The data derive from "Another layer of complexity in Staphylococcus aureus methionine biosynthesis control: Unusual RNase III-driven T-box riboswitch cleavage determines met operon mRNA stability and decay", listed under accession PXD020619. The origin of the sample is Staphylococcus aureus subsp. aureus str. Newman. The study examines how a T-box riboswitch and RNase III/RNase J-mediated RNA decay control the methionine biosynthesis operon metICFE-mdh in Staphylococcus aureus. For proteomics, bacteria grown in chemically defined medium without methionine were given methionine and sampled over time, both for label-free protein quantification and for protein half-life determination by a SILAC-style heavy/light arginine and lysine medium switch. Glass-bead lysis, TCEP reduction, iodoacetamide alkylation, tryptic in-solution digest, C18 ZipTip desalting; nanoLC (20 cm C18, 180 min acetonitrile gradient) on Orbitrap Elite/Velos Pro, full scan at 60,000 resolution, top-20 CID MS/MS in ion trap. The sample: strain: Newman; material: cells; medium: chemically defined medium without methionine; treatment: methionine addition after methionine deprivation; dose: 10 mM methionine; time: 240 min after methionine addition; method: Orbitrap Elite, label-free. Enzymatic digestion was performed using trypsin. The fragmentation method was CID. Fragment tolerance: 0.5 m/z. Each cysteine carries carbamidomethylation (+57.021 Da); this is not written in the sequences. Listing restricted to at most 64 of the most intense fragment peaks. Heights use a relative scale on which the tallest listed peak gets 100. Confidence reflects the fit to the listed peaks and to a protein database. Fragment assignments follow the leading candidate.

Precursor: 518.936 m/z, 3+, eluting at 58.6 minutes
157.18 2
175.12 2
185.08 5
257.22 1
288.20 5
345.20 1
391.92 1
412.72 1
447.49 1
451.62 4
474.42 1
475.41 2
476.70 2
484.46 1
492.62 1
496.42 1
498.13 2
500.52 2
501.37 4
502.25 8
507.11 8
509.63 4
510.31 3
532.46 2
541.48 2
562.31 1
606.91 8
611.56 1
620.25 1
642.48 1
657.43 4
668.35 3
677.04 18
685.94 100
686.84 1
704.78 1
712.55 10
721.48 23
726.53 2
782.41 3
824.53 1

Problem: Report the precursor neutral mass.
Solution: M = (m/z − 1.00728) × 3 = 1553.786 Da.

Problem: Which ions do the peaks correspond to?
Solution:
668.35 → y_6
782.41 → y_7
606.91 → y_11^2
657.43 → y_12^2
685.94 → y_13^2
721.48 → y_14^2
185.08 → b_2
677.04 → y_13-18^2
712.55 → y_14-18^2
157.18 → a_2

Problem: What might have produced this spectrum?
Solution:
- LAGTMEGLNGDVIHK (prob. 0.99)

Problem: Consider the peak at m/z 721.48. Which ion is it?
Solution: mz=721.48; ion=y_14^2; description=the last 14 residues (AGTMEGLNGDVIHK), charge 2+

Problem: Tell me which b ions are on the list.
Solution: b2.

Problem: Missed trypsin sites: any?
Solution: None present.

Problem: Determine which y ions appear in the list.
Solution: y6, y7, y11, y12, y13 and y14.